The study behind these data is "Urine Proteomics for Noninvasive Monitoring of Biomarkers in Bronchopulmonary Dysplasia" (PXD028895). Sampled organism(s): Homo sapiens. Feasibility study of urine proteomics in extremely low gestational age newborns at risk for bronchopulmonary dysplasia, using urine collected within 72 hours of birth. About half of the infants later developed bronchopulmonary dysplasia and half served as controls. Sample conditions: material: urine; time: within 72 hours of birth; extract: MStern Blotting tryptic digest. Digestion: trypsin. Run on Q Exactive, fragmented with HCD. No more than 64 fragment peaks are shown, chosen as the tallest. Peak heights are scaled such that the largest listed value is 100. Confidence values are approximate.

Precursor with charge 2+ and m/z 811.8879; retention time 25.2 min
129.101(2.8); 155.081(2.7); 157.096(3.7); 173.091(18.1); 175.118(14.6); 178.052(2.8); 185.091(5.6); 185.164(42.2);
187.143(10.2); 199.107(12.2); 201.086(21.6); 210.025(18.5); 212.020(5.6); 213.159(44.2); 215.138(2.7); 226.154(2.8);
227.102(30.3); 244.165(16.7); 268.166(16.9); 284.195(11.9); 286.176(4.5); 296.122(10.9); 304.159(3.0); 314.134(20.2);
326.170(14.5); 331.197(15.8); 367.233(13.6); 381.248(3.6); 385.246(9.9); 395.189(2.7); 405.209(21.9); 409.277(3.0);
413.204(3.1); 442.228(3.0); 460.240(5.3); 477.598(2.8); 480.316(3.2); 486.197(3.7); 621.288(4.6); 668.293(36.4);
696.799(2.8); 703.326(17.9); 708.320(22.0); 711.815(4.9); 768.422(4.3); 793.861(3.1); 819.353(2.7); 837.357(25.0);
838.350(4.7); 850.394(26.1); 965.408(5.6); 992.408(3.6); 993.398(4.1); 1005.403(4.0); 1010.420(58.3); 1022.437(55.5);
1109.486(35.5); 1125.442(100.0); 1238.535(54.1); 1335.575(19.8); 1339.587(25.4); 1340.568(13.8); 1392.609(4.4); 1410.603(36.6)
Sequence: VLATLCGQESTDTER (prob. 99%)
Molecular formula: C65H111N19O27S | Monoisotopic mass: 1621.7618 Da | Mass error: -0.3 ppm | Cleavages seen: 12 of 14 | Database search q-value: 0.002 | Protein: Mannan-binding lectin serine protease 2 (MASP2, O00187) | Taxon: Homo sapiens
Marked peaks: internal-AT-H2O at 155.081, internal-AT at 173.091, y1 at 175.118, a2 at 185.164, internal-TL-CO at 187.143, b2 at 213.159, internal-TL at 215.138, internal-LAT-H2O at 268.166, b3 at 284.195, internal-LAT at 286.176, y2 at 304.159, b4-H2O at 367.233, b4 at 385.246, y3 at 405.209, b5-H2O at 480.316, y5 at 621.288, y13-H2O++ at 696.799, y6 at 708.320, b8-H2O at 768.422, y7-H2O at 819.353, y7 at 837.357, y8 at 965.408, y9-NH3 at 1005.403, y9 at 1022.437, y10 at 1125.442, y11 at 1238.535, y12 at 1339.587, y13-H2O at 1392.609, y13 at 1410.603